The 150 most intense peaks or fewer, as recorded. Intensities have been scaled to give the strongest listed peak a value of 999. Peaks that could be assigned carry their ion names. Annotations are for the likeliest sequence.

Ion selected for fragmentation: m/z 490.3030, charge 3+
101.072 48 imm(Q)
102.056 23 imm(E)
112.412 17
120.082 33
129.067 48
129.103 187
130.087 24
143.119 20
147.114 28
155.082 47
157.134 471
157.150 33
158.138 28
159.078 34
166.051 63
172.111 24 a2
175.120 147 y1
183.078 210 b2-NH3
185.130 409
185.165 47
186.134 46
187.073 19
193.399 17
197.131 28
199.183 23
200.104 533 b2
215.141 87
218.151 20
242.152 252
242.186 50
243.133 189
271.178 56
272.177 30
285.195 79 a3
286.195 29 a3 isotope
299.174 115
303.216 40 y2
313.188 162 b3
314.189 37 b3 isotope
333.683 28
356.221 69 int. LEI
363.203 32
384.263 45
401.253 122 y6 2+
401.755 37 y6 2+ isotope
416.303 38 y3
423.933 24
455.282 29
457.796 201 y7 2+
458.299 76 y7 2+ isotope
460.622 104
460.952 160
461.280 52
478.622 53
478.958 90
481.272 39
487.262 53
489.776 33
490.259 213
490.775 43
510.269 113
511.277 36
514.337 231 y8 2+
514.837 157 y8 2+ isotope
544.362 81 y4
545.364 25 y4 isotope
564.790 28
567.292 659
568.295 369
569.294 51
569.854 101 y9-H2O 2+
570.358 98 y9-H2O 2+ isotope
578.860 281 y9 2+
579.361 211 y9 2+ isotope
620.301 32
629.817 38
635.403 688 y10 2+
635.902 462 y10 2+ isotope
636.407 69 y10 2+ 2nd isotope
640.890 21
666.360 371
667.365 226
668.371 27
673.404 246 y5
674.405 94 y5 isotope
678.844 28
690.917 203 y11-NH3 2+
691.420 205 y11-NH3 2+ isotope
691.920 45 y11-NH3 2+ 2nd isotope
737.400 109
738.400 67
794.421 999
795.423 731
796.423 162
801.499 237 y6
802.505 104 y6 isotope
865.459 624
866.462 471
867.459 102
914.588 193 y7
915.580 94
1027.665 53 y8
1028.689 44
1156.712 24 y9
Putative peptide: AQLEILKEQIKR
Probability correct: 99%
Modified residues: none
Elemental formula: C65H117N19O19
Monoisotopic mass: 1467.8773 Da
Explained intensity: 39%
Backbone bonds with an ion: 10 of 11
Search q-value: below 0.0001
Neutral mass: 1467.887 Da
Likely co-fragmented peptide: IAGAVGFSTR [z=2] - b2 at 185.130; b3 at 242.152; y3 at 363.203; y4 at 510.269; y5 at 567.292; y6 at 666.360; y7 at 737.400; y8 at 794.421; y9 at 865.459

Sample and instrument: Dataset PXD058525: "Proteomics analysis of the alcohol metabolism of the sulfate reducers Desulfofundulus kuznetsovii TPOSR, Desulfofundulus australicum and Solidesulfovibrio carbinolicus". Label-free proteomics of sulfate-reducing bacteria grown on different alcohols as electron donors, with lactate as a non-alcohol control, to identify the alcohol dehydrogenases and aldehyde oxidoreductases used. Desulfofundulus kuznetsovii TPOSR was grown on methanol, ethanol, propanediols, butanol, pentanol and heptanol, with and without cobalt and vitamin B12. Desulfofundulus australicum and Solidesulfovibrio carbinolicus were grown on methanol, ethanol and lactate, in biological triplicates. Conditions of this sample: material: cells; genotype: wild type; treatment: electron donor: ethanol; dose: 20 mM; medium: sulfate basal medium with cobalt and vitamin B12; time: mid-exponential phase. The proteins were cleaved with trypsin. Tandem mass spectra were obtained on Orbitrap Exploris 480 by means of HCD fragmentation.